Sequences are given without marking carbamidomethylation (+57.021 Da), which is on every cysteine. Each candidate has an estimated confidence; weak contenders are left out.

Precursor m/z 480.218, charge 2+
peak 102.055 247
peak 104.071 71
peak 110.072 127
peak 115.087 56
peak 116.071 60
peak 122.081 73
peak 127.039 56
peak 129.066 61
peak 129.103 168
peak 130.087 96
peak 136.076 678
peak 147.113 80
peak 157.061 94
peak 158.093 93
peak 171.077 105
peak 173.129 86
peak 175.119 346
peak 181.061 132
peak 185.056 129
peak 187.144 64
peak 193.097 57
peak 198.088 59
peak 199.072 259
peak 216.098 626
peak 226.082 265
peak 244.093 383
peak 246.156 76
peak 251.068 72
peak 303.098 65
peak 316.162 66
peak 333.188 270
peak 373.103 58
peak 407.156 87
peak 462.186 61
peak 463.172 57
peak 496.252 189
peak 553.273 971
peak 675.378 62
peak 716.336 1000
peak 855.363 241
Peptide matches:
  NEYGYSAR 0.99
PTMs: none; Chemical formula: C41H58N12O15; Calculated mass: 958.4145 Da; Matched intensity: 68%; From protein: Glyceraldehyde-3-phosphate dehydrogenase 1 (TDH1, P00360); Location: 314-321; Observed mass: 958.421 Da; Peptide ends: one end was not made by the enzyme
Annotated peaks:
* 102.055 = imm E
* 136.076 = imm Y
* 158.093 = y(1)-NH3
* 175.119 = y(1)
* 216.098 = a(2)
* 226.082 = b(2)-H2O
* 244.093 = b(2)
* 246.156 = y(2)
* 316.162 = y(3)-NH3
* 333.188 = y(3)
* 407.156 = b(3)
* 496.252 = y(4)
* 553.273 = y(5)
* 716.336 = y(6)

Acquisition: Sample details: material: painting ground layer (canvas). Enzymatic digestion was performed using trypsin. Fragment spectra were generated by HCD and measured on Q Exactive HF.